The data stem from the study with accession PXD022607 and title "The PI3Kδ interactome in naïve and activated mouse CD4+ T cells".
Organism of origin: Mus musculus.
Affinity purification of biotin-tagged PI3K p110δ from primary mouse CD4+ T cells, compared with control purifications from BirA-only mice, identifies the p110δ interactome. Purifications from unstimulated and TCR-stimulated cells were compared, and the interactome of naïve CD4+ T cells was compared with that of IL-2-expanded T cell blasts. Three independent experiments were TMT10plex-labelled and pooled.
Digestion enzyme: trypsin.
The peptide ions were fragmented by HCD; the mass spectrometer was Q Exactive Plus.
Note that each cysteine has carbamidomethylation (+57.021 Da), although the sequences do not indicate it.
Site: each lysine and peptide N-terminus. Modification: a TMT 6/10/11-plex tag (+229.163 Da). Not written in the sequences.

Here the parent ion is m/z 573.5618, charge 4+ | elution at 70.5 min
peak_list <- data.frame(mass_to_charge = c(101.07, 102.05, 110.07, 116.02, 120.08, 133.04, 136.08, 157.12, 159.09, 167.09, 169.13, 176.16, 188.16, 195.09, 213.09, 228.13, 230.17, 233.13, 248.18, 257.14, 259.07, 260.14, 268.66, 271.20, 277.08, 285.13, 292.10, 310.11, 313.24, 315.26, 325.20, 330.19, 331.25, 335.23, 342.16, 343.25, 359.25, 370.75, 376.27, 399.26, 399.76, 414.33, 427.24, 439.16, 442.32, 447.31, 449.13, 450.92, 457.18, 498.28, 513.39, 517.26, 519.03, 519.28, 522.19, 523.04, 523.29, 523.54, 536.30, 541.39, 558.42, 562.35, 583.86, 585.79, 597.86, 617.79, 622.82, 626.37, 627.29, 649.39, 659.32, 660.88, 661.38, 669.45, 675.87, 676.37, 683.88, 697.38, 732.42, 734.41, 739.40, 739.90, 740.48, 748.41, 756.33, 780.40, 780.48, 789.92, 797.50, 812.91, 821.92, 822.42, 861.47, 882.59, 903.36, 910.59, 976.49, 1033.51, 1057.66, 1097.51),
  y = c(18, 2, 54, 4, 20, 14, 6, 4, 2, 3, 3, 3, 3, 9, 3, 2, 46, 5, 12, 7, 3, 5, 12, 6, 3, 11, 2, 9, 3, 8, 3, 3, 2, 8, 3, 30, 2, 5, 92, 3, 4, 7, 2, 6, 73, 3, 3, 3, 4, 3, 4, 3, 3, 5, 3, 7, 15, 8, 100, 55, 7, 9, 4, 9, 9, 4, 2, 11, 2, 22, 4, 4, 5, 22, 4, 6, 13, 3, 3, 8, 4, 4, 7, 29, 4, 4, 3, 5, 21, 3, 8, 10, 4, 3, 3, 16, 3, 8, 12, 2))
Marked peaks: 376.27 -> y1 +K; 536.30 -> y2 +C; 268.66 -> y2^2; 649.39 -> y3 +L; 325.20 -> y3^2; 1097.51 -> y7; 617.79 -> y8^2 +H; 343.25 -> b1 +L; 442.32 -> b2 +V; 541.39 -> b3 +V; 669.45 -> b4 +Q; 740.48 -> b5 +A; 797.50 -> b6 +G; 910.59 -> b7 +L; 1057.66 -> b8 +F; 597.86 -> b9^2 +H; 626.37 -> b10^2 +G; 683.88 -> b11^2 +N[+0.9840]; 748.41 -> b12^2 +E; 821.92 -> b13^2 +M[+15.9949]; 359.25 -> y1-17; 519.28 -> y2-17; 260.14 -> y2-17^2; 732.42 -> y4-64; 861.47 -> y5-64; 976.49 -> y6-64; 1033.51 -> y7-64; 585.79 -> y8-64^2; 780.48 -> b6-17; 739.40 -> b12-18^2; 739.90 -> b12-17^2; 812.91 -> b13-18^2; 315.26 -> a1; 414.33 -> a2; 513.39 -> a3; 882.59 -> a7; 167.09 -> int(HG-28); 195.09 -> int(HG); 228.13 -> int(VQ); 257.14 -> int(FH-28); 259.07 -> int(EM[+15.9949]-18); 277.08 -> int(EM[+15.9949]); 285.13 -> int(FH); 310.11 -> int(HGN[+0.9840]); 342.16 -> int(FHG); 439.16 -> int(HGN[+0.9840]E); 449.13 -> int(GN[+0.9840]EM[+15.9949]); 457.18 -> int(FHGN[+0.9840]); 101.07 -> immonium Q; 102.05 -> immonium E; 110.07 -> immonium H; 120.08 -> immonium F; 133.04 -> immonium C(cam); 230.17 -> cleaved tag; 822.42 -> b13^2 iso1
Proposed peptide: LVVQAGLFHGN[+0.9840]EM[+15.9949]LCK
Confidence: 99%
PTMs: deamidation on N11 and oxidation on M13; Molecular formula: C96[13C]8H169N23[15N]2O28S2; Explained intensity: 81%; Cleavages seen: 15 of 15; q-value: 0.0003; Order taken from the database: none